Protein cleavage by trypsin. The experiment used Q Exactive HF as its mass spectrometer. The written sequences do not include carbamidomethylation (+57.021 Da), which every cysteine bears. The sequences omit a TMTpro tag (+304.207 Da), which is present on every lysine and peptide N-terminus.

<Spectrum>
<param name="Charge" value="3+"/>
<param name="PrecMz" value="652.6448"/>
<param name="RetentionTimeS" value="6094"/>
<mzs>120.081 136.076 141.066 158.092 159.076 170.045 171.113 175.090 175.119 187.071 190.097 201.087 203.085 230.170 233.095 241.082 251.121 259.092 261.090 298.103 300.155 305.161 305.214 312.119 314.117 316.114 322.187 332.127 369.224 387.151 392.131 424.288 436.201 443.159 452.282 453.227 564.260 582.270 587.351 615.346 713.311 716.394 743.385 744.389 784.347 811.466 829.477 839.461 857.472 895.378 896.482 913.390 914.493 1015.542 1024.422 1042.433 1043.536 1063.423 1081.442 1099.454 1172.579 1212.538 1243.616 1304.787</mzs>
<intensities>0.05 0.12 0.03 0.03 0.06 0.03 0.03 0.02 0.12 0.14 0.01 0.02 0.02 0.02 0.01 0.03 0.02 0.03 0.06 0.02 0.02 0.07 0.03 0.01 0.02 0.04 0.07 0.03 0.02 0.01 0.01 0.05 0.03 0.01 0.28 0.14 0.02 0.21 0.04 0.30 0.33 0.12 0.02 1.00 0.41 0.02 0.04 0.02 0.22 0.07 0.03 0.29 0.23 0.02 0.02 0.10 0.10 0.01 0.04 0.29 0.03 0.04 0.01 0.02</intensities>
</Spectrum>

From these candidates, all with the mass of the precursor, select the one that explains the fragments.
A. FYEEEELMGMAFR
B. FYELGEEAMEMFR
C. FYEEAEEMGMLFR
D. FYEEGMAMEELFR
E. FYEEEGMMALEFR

Which one? B, FYELGEEAMEMFR.

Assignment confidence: 0.99
Labelled peaks:
| m/z | ion |
|---|---|
| 175.119 | y1 |
| 322.187 | y2 |
| 453.227 | y3 |
| 582.270 | y4 |
| 713.311 | y5 |
| 784.347 | y6 |
| 913.390 | y7 |
| 1042.433 | y8 |
| 1099.454 | y9 |
| 1212.538 | y10 |
| 452.282 | b1 |
| 615.346 | b2 |
| 744.389 | b3 |
| 857.472 | b4 |
| 914.493 | b5 |
| 1043.536 | b6 |
| 1172.579 | b7 |
| 1243.616 | b8 |
| 158.092 | y1-NH3 |
| 305.161 | y2-NH3 |
| 436.201 | y3-NH3 |
| 564.260 | y4-H2O |
| 895.378 | y7-H2O |
| 1024.422 | y8-H2O |
| 1081.442 | y9-H2O |
| 839.461 | b4-H2O |
| 896.482 | b5-H2O |
| 424.288 | a1 |
| 587.351 | a2 |
| 716.394 | a3 |
| 829.477 | a4 |
| 1015.542 | a6 |
| 159.076 | GE-CO internal |
| 171.113 | LG internal |
| 175.090 | AM-CO internal |
| 187.071 | GE internal |
| 201.087 | EA internal |
| 203.085 | AM internal |
| 233.095 | ME-CO internal |
| 241.082 | EE-H2O internal |
| 259.092 | EE internal |
| 261.090 | ME internal |
| 298.103 | GEE-H2O internal |
| 300.155 | ELG internal |
| 314.117 | EAM-H2O internal |
| 316.114 | GEE internal |
| 332.127 | EAM internal |
| 387.151 | GEEA internal |
| 392.131 | MEM internal |
| 120.081 | F immonium |
| 136.076 | Y immonium |
| 305.214 | cleaved tag |